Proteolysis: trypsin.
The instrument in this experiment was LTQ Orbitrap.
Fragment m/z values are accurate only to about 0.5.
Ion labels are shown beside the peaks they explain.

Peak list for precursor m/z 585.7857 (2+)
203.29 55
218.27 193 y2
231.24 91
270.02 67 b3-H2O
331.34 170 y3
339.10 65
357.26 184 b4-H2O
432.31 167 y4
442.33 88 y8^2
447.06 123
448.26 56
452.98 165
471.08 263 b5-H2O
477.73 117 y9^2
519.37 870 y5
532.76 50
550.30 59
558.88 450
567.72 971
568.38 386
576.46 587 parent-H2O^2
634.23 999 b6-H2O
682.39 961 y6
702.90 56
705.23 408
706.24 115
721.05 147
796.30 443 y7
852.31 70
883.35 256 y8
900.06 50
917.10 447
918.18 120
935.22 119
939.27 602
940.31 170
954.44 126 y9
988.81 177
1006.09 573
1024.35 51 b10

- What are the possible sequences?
  ESASNYSTLAK
Match confidence: 0.99

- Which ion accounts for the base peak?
  m/z 634.23 represents b6-H2O, namely the first 6 residues (ESASNY), charge 1+ after loss of water.

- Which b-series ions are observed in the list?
  b10.